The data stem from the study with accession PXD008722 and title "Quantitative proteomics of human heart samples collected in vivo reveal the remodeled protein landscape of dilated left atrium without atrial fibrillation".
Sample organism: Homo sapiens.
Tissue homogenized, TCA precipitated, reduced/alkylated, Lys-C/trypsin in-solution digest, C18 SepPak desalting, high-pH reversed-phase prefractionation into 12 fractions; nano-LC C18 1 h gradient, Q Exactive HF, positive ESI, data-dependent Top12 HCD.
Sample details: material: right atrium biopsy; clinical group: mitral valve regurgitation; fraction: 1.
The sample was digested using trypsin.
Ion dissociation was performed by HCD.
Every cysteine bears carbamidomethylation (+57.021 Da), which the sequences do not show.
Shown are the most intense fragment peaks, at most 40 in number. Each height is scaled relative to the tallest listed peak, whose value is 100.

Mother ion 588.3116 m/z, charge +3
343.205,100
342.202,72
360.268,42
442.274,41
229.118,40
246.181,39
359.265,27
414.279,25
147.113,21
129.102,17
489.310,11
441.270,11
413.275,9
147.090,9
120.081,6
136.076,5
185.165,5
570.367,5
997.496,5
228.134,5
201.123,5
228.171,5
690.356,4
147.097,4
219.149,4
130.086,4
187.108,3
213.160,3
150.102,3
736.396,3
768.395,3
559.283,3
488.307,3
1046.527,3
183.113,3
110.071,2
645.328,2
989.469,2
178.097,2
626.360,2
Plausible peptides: {"GAVFVDKENLTM[Oxidation]PGLR": "90%"}
Formula: C77H127N21O24S; Monoisotopic mass: 1761.9084 Da; Explained intensity: 13%; Protein match: Trafficking protein particle complex subunit 12 (TRAPPC12, Q8WVT3); Position in protein: 329-344
What each peak is: 120.081 F immonium | 228.134 b3 | 442.274 y4 | 626.360 y6-CH4SO | 645.328 y11++ | 690.356 y6 | 736.396 y13-CH4SO++ | 768.395 y13++ | 1046.527 y9